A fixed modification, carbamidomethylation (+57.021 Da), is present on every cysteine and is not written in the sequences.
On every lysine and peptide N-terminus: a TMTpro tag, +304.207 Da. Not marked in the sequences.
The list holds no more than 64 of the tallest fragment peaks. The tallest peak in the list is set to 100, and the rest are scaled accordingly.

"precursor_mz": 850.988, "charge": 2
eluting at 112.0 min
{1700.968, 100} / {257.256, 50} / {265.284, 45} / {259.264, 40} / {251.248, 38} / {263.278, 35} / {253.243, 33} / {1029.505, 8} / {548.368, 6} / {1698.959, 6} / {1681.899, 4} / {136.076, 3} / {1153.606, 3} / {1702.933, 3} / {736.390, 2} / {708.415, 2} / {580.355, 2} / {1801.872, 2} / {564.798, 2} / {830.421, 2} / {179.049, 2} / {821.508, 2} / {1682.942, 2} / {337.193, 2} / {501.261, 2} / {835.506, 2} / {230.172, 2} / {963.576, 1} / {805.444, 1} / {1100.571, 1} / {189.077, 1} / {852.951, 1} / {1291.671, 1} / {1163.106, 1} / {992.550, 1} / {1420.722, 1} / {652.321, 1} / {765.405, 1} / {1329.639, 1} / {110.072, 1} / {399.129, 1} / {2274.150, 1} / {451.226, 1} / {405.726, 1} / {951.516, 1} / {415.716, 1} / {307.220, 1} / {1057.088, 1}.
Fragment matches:
- 548.368: y2
- 835.506: y5
- 652.321: b3
- 765.405: b4
- 1153.606: b8
Best match: MTDLTSSIPK 30%
Neutral mass: 1699.961 Da

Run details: Species sampled: Cricetulus griseus. Experimental condition: run type: fraction series; strain: CHO-K1 GS; material: cells; extract: tryptic peptides, high pH reversed-phase fraction; fraction: fraction 3. Digestion was done with trypsin. Measured on timsTOF Pro.